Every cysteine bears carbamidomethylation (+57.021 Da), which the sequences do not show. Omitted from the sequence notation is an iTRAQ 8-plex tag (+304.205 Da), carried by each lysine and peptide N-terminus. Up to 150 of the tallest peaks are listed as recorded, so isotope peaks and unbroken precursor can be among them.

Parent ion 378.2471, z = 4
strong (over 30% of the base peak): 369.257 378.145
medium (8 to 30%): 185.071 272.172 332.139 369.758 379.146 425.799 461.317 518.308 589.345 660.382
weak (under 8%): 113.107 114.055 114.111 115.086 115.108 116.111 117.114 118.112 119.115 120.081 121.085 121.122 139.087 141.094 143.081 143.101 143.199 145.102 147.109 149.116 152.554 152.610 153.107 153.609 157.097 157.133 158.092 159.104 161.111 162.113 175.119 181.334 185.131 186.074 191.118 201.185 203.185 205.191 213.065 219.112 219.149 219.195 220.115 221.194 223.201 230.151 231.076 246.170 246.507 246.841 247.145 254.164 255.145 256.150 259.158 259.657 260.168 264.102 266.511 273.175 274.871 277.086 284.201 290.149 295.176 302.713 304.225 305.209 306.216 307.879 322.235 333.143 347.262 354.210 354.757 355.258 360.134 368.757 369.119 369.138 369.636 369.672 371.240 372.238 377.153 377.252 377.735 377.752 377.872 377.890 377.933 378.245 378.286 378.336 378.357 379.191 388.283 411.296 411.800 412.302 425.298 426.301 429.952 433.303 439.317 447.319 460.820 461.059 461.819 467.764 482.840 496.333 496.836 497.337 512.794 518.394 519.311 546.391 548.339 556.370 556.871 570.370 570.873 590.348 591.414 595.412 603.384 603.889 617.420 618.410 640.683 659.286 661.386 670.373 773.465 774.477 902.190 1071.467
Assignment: KIAAFVPR
How sure: near certain
Precursor error: -3.9 ppm | Matched intensity: 46% | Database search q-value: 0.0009 | Protein match: 40S ribosomal protein S23 (PTTT1_LOCUS29225, A0A8J9S7H6) | Organism: Phaeodactylum tricornutum | Neutral mass: 1508.959 Da | Stretches of unproven order: none
Annotated peaks: 175.119 y1, 272.172 y2, 371.240 y3, 518.308 y4, 259.657 y4²⁺, 589.345 y5, 295.176 y5²⁺, 660.382 y6, 773.465 y7, 369.257 b1²⁺, 425.799 b2²⁺, 461.317 b3²⁺, 496.836 b4²⁺, 570.370 b5²⁺, 158.092 y1-NH3, 255.145 y2-NH3, 354.210 y3-NH3, 378.245 prec⁴⁺, 115.086 int AA-CO, 143.081 int AA, 191.118 int AF-CO, 219.112 int AF, 219.149 int FV-CO, 247.145 int FV, 290.149 int AAF, 113.107 reporter ion, 114.111 reporter ion, 115.108 reporter ion, 116.111 reporter ion, 117.114 reporter ion, 118.112 reporter ion, 119.115 reporter ion, 121.122 reporter ion, 220.115 int AF M+1, 256.150 y2-NH3 M+1, 273.175 y2 M+1, 369.758 b1²⁺ M+1, 426.301 b2²⁺ M+1, 461.819 b3²⁺ M+1, 497.337 b4²⁺ M+1, 519.311 y4 M+1, 570.873 b5²⁺ M+1, 590.348 y5 M+1, 661.386 y6 M+1

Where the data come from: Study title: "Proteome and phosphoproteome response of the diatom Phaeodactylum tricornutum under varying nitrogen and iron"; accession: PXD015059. The sample under study is from Phaeodactylum tricornutum. Proteolytic enzyme: trypsin. What were the spectra measured on? LTQ Orbitrap Velos.